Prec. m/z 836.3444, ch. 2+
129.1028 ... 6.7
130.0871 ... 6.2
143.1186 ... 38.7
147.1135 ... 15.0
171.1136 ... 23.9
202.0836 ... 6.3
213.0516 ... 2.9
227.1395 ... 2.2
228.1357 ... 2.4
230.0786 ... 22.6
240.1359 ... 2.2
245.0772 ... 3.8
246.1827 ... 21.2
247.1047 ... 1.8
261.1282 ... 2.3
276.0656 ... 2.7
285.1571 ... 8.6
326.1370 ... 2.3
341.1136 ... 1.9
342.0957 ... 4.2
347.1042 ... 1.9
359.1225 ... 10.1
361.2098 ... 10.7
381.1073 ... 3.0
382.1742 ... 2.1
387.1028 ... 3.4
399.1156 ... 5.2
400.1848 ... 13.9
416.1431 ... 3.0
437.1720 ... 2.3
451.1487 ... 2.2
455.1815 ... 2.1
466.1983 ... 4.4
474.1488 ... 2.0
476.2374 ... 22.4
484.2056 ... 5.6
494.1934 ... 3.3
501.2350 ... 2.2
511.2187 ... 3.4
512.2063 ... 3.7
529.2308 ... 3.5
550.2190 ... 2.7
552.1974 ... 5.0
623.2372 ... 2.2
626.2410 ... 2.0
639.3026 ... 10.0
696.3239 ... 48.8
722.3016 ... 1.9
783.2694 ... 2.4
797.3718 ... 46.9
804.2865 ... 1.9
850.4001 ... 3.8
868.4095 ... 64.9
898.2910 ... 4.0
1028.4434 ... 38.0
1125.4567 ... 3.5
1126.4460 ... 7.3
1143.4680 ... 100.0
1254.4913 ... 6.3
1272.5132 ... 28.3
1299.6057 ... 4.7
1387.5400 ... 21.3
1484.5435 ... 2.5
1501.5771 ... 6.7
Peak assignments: 147.11 = y1; 246.18 = y2; 361.21 = y3; 476.24 = y4; 639.30 = y5; 696.32 = y6; 797.37 = y7; 868.41 = y8; 1028.44 = y9; 1143.47 = y10; 1272.51 = y11; 1387.54 = y12; 1501.58 = y13; 171.11 = b2; 285.16 = b3; 400.18 = b4; 529.23 = b5; 804.29 = b7; 129.10 = y1-H2O; 130.09 = y1-NH3; 850.40 = y8-H2O; 1125.46 = y10-H2O; 1126.45 = y10-NH3; 1254.49 = y11-H2O; 1484.54 = y13-NH3; 382.17 = b4-H2O; 511.22 = b5-H2O; 512.21 = b5-NH3; 626.24 = b6-H2O; 143.12 = a2; 501.24 = a5; 202.08 = internal-ND-CO; 228.14 = internal-LN; 230.08 = internal-ND; 245.08 = internal-DE; 276.07 = internal-N[Deamidated]C[Carbamidomethyl]; 341.11 = internal-NDE-H2O; 347.10 = internal-N[Deamidated]C[Carbamidomethyl]A; 359.12 = internal-NDE; 437.17 = internal-TGYD; 451.15 = internal-GYDD; 474.15 = internal-NDEN[Deamidated]
Ranked matches:
* GLNDEN[Deamidated]C[Carbamidomethyl]ATGYDDVK [very strong]
Chemical formula: C67H102N18O30S | Calculated mass: 1670.6730 Da | Bonds covered: 13 of 14 | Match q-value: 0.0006 | Protein match: nitrate reductase (quinone) (HWQ14_14855, A0A7H8UGL1) | Position in protein: 487-501 | Residues whose order the peaks leave open: G1-L2

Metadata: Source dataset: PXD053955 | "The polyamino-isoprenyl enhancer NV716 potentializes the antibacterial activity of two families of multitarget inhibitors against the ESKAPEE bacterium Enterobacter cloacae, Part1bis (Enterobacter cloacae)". Species: Enterobacter cloacae. The sample: strain: ATCC 23355; material: cell lysate; extract: streptavidin enrichment of click-labelled proteins. Cleavage enzyme: trypsin. Source instrument: Q Exactive Plus. Where isotope peaks gave a fragment's charge, it was converted to its singly charged m/z.